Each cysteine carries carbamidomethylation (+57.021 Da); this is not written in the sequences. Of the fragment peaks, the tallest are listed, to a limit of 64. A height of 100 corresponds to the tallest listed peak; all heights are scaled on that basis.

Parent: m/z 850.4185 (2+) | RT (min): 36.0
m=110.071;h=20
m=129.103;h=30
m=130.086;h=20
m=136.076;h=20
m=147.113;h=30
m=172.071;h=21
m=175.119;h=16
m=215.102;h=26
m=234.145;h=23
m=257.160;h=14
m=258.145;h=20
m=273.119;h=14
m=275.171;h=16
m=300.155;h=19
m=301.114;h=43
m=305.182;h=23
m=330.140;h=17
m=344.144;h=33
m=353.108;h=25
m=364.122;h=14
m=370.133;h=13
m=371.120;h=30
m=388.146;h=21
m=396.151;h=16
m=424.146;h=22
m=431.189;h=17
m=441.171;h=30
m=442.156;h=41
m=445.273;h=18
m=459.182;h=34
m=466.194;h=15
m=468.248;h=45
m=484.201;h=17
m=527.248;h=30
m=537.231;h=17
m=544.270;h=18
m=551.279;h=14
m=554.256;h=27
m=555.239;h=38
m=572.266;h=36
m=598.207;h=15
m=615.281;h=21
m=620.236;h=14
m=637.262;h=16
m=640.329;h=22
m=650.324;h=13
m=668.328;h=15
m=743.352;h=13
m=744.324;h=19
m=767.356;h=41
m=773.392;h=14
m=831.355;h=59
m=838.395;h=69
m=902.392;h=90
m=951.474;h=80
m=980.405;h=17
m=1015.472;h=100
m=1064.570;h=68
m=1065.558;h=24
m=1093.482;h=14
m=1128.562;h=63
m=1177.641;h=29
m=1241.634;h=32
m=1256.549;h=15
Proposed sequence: ASNGEIILASEM[Oxidation]YASK
Reliability: 0.99
Other contenders: none found
PTMs: oxidation on M12
Elemental formula: C72H118N18O27S
Monoisotopic mass: 1698.8135 Da
Cleavages seen: 13 of 15
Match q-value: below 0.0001
Order not shown by the fragments: A1-N3
Peak assignments: {"y9": 1015.472, "y8": 902.392, "y9-CH4SO": 951.474, "y8-CH4SO": 838.395, "y10": 1128.562, "y7": 831.355, "y4": 468.248, "int(NGE)": 301.114, "b5-NH3": 442.156, "y7-CH4SO": 767.356, "b6-NH3": 555.239, "b6": 572.266, "b5": 459.182, "y11": 1241.634, "b5-H2O": 441.171, "y1-H2O": 129.103, "y1": 147.113, "y11-CH4SO": 1177.641, "b6-H2O": 554.256, "y2": 234.145, "y3": 305.182, "int(NG)": 172.071, "y5": 615.281, "int(SNGE)": 388.146, "y1-NH3": 130.086, "immonium Y": 136.076, "y6": 744.324, "int(GEI)": 300.155, "a6": 544.270, "a5": 431.189, "b4": 330.140, "b7-NH3": 668.328, "b3": 273.119, "y5-CH4SO": 551.279}

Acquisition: Proteolysis was carried out with trypsin. Fragmentation by HCD; spectra measured on Q Exactive.